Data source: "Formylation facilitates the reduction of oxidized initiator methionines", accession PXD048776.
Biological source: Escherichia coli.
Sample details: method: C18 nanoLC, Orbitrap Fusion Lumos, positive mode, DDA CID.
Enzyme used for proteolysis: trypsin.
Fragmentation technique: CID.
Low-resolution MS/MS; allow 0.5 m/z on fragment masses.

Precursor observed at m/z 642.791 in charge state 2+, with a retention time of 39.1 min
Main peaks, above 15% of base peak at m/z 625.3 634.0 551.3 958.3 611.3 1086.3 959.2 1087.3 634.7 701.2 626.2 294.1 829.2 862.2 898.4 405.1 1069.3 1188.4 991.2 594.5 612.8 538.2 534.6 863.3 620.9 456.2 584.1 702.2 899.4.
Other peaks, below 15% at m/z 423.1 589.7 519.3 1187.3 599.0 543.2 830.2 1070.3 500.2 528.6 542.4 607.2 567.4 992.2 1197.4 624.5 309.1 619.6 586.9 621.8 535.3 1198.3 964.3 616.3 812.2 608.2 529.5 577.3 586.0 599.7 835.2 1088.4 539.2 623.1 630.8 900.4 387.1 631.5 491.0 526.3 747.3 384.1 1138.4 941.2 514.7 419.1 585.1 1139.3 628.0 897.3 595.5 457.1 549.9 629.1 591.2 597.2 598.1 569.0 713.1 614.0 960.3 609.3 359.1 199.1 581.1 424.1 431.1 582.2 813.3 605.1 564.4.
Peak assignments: 294.1 = y2+ +FK, 423.1 = y3+ +E, 538.2 = y4+ +D, 701.2 = y5+ +Y, 829.2 = y6+ +Q, 958.3 = y7+ +E, 1086.3 = y8+ +Q, 1187.3 = y9+ +T, 199.1 = b2+ +PT, 456.2 = b4+ +QE, 584.1 = b5+ +Q, 747.3 = b6+ +Y, 862.2 = b7+ +D, 991.2 = b8+ +E, 1138.4 = b9+ +F, 812.2 = y6-NH3+, 941.2 = y7-NH3+, 1069.3 = y8-NH3+, 309.1 = b3-H2O+, 634.0 = precursor-H2O++, 424.1 = y3+ isotope, 457.1 = b4+ isotope, 539.2 = y4+ isotope, 585.1 = b5+ isotope, 702.2 = y5+ isotope, 813.3 = y6-NH3+ isotope, 830.2 = y6+ isotope, 959.2 = y7+ isotope, 992.2 = b8+ isotope, 1070.3 = y8-NH3+ isotope, 1087.3 = y8+ isotope
What it could be:
  PTQEQYDEFK (99%)
Formula: C57H81N13O21
Bond coverage: 9 of 9
Protein: Citrate synthase (gltA, P0ABH7)
Residues: 96-105
Precursor neutral mass: 1283.567 Da
Order not fixed by the main ion series: none